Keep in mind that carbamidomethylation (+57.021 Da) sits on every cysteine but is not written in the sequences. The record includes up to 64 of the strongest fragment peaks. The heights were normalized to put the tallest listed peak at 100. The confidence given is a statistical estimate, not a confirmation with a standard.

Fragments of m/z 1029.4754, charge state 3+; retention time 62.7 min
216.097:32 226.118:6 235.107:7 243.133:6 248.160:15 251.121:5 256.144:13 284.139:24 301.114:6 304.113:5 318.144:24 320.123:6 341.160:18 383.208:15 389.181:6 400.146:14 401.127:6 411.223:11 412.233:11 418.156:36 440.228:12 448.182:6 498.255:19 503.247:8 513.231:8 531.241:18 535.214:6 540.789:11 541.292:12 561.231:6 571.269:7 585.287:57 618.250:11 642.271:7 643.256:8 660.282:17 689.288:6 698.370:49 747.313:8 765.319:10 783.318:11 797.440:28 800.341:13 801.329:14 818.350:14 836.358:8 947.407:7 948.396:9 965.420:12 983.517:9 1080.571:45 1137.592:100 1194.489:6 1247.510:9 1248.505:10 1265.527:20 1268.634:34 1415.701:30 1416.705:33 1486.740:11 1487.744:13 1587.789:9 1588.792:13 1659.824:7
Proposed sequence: NTSDIESAFGDGAYATAFMGPWVISSYTK
Estimated probability: 99%
Mods: none
Formula: C139H200N32O46S
Monoisotopic mass: 3085.4015 Da
Intensity explained: 86%
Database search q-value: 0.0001
Species: Acetivibrio thermocellus
Observed mass: 3085.404 Da
Order taken from the database: N1-T2, S3-D4, G10-G12, Y14-A15, T28-K29
Peaks accounted for:
248.160 → y2+
411.223 → y3+
498.255 → y4+
585.287 → y5+
698.370 → y6+
797.440 → y7+
983.517 → y8+
1080.571 → y9+
540.789 → y9++
1137.592 → y10+
1268.634 → y11+
1415.701 → y12+
1486.740 → y13+
1587.789 → y14+
216.097 → b2+
418.156 → b4+
531.241 → b5+
660.282 → b6+
747.313 → b7+
818.350 → b8+
965.420 → b9+
1194.489 → b12+
1265.527 → b13+
284.139 → y5-H2O++
400.146 → b4-H2O+
401.127 → b4-NH3+
513.231 → b5-H2O+
642.271 → b6-H2O+
643.256 → b6-NH3+
800.341 → b8-H2O+
801.329 → b8-NH3+
947.407 → b9-H2O+
948.396 → b9-NH3+
1247.510 → b13-H2O+
1248.505 → b13-NH3+
503.247 → a5+
235.107 → internal-AY
243.133 → internal-IE
301.114 → internal-GDGA
304.113 → internal-TSD
320.123 → internal-FGD
341.160 → internal-GPW
383.208 → internal-PWV
440.228 → internal-GPWV
541.292 → y9++ isotope
1416.705 → y12+ isotope
1487.744 → y13+ isotope
1588.792 → y14+ isotope

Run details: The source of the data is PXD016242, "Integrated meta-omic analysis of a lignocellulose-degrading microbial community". Sample conditions: organism: SEM1b microbial consortium (Ruminiclostridium thermocellum, Coprothermobacter proteolyticus, Methanothermobacter thermautotrophicus and others); material: cells from culture; medium: spruce cellulose medium; time: 18 h. Digestion was done with trypsin. Instrument used: Q Exactive. Fragmentation used: HCD.